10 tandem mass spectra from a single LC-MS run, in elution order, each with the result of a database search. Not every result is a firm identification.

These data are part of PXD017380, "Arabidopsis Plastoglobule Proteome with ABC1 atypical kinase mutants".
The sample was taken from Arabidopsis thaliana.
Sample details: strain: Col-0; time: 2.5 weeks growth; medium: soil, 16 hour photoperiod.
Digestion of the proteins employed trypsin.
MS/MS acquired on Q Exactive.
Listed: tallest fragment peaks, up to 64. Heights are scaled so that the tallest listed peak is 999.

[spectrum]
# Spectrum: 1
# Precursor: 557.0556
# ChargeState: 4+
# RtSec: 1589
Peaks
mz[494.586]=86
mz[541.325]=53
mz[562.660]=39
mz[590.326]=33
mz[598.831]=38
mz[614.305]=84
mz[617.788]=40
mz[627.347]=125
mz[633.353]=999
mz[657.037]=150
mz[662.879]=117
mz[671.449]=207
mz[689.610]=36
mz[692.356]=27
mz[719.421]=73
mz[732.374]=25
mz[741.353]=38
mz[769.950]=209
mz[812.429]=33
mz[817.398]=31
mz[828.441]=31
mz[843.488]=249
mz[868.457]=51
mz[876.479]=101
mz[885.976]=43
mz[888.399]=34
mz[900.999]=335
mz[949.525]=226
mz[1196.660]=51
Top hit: GQAAPDFTLKDQN(-17.03)GKPVSLKK
Estimated probability: 0.50
Also possible: GQAAPDFTLKDQ(-17.03)NGKPVSLKK (0.25)
Ions assigned for the first candidate: 671.449 -> y6; 541.325 -> y10(2+); 1196.660 -> y11; 598.831 -> y11(2+); 662.879 -> y12(2+); 719.421 -> y13(2+); 769.950 -> y14(2+); 843.488 -> y15(2+); 562.660 -> y15(3+); 900.999 -> y16(2+); 949.525 -> y17(2+); 633.353 -> y17(3+); 657.037 -> y18(3+); 590.326 -> y11-17(2+); 817.398 -> b16-18(2+)

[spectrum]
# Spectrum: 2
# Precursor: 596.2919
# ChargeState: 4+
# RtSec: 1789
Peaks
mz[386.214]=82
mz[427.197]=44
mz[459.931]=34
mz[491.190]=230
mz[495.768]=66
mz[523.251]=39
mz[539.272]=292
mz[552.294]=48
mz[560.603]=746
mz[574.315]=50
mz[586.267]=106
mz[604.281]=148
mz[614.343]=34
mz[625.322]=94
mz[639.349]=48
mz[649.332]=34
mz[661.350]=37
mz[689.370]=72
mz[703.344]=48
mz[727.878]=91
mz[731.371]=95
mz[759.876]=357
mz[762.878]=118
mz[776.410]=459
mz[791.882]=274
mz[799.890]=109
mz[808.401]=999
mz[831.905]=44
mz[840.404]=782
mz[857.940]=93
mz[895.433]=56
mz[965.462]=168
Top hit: M(+15.99)GTNALVPGFEMGIRDM(+31.99)KPGGR
Estimated probability: 0.20
Also possible: M(+15.99)GTNALVPGFEM(+31.99)GIRDMKPGGR (0.15)
Ions assigned for the first candidate: 386.214 -> y4; 625.322 -> y11(2+); 791.882 -> y14(2+); 840.404 -> y15(2+); 560.603 -> y15(3+); 491.190 -> b5; 604.281 -> b6; 703.344 -> b7; 831.905 -> y15-17(2+); 427.197 -> b5-64; 586.267 -> b6-18; 639.349 -> b7-64

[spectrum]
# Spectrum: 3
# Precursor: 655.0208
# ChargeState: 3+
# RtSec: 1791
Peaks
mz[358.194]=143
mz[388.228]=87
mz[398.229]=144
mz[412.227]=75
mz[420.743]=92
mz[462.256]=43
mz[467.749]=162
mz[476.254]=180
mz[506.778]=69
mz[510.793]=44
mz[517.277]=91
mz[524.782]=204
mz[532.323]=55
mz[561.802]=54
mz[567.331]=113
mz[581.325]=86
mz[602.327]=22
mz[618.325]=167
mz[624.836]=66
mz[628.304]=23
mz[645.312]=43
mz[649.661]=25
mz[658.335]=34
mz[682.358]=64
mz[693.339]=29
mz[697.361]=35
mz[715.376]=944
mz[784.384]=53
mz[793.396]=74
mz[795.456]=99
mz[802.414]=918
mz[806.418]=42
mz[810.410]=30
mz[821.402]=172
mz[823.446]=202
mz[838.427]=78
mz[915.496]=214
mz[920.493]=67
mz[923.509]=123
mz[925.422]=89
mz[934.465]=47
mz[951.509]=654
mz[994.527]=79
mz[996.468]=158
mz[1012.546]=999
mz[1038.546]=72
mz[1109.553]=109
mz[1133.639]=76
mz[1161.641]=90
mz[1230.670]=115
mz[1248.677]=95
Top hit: not identified

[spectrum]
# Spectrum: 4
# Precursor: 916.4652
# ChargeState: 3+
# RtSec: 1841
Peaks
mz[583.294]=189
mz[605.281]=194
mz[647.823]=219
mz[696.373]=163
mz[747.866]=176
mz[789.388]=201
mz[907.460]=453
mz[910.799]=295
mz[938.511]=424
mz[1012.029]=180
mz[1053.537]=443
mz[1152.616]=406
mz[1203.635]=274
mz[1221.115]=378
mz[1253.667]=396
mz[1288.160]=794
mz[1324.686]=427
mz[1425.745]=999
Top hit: TADGDEGGKHQLITATVN(+0.98)GGKLYIC(+57.02)K
Estimated probability: 0.90
Monoisotopic mass: 2746.3596 Da
Ions assigned: 583.294 -> y4; 696.373 -> y5; 938.511 -> y8; 1053.537 -> y9; 1152.616 -> y10; 1253.667 -> y11; 1324.686 -> y12; 1425.745 -> y13; 1288.160 -> y24(2+); 605.281 -> b12(2+); 747.866 -> b15(2+); 1221.115 -> b24(2+); 789.388 -> b16-18(2+); 910.799 -> precursor-17(3+)

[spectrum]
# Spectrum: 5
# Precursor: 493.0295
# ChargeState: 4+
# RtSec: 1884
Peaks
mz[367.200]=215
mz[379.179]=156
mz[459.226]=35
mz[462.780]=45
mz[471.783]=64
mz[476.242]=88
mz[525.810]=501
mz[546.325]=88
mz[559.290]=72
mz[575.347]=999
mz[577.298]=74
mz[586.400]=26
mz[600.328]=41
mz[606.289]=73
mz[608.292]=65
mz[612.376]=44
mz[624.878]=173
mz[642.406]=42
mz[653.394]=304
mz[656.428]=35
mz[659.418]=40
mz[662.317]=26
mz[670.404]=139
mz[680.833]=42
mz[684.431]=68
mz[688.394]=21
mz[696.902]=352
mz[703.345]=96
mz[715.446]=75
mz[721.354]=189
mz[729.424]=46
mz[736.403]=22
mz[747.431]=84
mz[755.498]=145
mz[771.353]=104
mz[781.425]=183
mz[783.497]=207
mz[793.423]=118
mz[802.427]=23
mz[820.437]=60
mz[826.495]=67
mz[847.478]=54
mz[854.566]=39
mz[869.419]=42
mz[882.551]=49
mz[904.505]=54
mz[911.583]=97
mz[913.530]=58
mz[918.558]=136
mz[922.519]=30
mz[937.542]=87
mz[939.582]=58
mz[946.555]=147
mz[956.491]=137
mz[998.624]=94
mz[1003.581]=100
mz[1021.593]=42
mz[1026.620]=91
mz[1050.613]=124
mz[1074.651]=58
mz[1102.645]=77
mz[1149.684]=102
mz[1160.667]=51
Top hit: SKYPTSGVVLRPGFIYGK
Estimated probability: 0.99
Monoisotopic mass: 1968.0833 Da
Ions assigned: 367.200 -> y3; 781.425 -> y7; 937.542 -> y8; 1050.613 -> y9; 525.810 -> y9(2+); 1149.684 -> y10; 575.347 -> y10(2+); 624.878 -> y11(2+); 653.394 -> y12(2+); 696.902 -> y13(2+); 747.431 -> y14(2+); 577.298 -> b5; 721.354 -> b7; 688.394 -> y13-17(2+); 459.226 -> b4-17; 559.290 -> b5-18; 703.345 -> b7-18; 736.403 -> b14-18(2+)

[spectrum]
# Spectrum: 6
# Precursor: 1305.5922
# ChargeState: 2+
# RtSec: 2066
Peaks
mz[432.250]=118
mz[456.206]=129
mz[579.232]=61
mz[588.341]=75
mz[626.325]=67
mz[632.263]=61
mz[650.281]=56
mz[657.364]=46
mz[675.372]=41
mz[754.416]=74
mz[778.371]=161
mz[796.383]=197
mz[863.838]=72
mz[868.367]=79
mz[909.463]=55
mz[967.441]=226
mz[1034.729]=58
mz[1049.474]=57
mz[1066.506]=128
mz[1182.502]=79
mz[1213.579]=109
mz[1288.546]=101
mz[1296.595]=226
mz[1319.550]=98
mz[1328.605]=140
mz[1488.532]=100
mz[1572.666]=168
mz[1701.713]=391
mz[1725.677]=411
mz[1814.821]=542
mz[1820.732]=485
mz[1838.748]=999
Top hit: no reliable match

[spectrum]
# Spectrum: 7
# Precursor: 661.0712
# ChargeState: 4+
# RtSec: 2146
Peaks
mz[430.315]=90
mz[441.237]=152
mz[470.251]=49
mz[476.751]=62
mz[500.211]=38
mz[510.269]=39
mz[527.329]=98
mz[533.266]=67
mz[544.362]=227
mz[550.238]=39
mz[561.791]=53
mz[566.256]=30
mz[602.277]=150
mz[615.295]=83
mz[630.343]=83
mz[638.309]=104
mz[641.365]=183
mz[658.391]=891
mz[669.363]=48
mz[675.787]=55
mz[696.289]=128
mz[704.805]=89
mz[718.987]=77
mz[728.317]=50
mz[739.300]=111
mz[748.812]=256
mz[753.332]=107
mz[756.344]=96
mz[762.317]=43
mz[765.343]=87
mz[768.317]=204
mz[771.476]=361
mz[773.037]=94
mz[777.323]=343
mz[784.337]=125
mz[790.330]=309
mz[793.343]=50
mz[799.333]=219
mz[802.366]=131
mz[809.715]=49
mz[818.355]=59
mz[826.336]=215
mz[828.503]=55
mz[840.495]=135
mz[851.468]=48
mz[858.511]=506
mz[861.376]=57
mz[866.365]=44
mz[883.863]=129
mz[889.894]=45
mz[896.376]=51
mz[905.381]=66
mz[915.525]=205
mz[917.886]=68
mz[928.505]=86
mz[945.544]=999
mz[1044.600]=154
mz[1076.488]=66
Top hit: SKSSPDAEKYYSETVSSLNNVLAK with an aluminium ion in place of three protons (+23.958 Da) (unlocalised)
Estimated probability: 0.40
Ions assigned: 658.391 -> y6; 771.476 -> y7; 858.511 -> y8; 945.544 -> y9; 1044.600 -> y10; 602.277 -> b6; 802.366 -> b8; 748.812 -> b13(2+); 799.333 -> b14(2+); 566.256 -> b15(3+); 527.329 -> y5-17; 641.365 -> y6-17; 840.495 -> y8-18; 928.505 -> y9-17; 784.337 -> b8-18; 1076.488 -> b10-17; 790.330 -> b14-18(2+); 883.863 -> b16-17(2+)

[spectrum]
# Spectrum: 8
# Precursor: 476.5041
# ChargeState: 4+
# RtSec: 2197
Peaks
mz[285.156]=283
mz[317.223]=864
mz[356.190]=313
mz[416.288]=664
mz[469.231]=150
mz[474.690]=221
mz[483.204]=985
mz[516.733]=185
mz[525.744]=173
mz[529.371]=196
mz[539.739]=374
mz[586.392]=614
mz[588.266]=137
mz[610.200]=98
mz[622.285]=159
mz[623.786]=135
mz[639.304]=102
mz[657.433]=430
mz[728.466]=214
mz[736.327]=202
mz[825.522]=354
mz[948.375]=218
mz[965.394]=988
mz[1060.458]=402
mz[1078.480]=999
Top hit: VGQAIENNDLPAAGLVLGK with an aluminium ion in place of three protons (+23.958 Da); the site is not settled
Estimated probability: 0.90
Ions assigned: 317.223 -> y3; 416.288 -> y4; 529.371 -> y5; 586.392 -> y6; 657.433 -> y7; 728.466 -> y8; 825.522 -> y9; 285.156 -> b3; 356.190 -> b4; 622.285 -> b6; 736.327 -> b7; 965.394 -> b9; 1078.480 -> b10; 948.375 -> b9-17; 1060.458 -> b10-18

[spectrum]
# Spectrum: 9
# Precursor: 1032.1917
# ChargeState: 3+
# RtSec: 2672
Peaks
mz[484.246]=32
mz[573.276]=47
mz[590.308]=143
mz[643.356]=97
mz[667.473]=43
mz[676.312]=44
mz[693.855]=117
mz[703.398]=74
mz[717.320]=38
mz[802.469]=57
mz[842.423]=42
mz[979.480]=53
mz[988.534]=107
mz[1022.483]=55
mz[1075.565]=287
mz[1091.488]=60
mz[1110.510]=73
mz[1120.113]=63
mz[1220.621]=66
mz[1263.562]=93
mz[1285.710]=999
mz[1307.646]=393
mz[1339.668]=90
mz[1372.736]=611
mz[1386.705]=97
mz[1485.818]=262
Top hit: no peptide assigned

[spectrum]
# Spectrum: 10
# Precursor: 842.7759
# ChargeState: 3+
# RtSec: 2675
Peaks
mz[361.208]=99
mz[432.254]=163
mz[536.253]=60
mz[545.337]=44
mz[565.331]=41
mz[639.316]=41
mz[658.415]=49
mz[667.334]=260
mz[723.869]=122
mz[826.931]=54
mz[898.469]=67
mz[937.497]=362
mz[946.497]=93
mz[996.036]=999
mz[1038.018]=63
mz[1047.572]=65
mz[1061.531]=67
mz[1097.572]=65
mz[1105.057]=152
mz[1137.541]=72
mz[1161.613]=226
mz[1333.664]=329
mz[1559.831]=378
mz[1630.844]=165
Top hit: GFIW(+31.99)PVAAYREFLNGDLIAKDV
Estimated probability: 0.40
Ions assigned: 361.208 -> y3; 432.254 -> y4; 545.337 -> y5; 658.415 -> y6; 826.931 -> y14(2+); 996.036 -> y18(2+); 1105.057 -> y19(2+); 1161.613 -> y20(2+); 536.253 -> b4